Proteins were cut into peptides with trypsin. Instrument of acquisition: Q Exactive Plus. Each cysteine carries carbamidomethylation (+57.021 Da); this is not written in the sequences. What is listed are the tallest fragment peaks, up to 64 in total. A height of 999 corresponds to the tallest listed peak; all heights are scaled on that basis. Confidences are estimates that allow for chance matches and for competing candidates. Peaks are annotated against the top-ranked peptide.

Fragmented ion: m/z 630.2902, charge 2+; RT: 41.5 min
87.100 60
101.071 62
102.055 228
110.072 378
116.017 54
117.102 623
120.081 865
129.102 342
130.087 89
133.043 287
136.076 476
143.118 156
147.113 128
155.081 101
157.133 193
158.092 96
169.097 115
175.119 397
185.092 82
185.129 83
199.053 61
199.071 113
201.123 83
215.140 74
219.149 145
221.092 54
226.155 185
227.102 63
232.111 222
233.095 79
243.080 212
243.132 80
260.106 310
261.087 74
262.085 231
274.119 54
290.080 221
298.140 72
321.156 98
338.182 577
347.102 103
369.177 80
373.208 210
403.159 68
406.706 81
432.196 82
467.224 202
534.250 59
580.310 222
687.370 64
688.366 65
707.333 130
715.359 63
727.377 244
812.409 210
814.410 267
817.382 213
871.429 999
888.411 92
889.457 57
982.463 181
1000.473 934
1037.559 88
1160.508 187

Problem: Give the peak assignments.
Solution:
102.055,Imm-E
120.081,Imm-F
133.043,Imm-C(cam)
136.076,Imm-Y
158.092,y1-NH3
175.119,y1
215.140,int LE-CO
232.111,a2
243.132,int LE
260.106,b2
262.085,int CE-CO
290.080,int CE
321.156,y2-NH3
338.182,y2
347.102,int CEG
467.224,y3
580.310,y4
727.377,y5
814.410,y6
871.429,y7
982.463,y8-H2O
1000.473,y8
1160.508,y9

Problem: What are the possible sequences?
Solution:
1. VCEGSFLEYR (0.99)

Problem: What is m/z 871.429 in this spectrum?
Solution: Ion y7 is the peak at m/z 871.429: the last 7 residues (GSFLEYR), charge 1+.

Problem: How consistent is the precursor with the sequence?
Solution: The expected m/z is 630.2899, making the error +0.5 ppm.

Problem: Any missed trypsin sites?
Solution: The peptide contains none.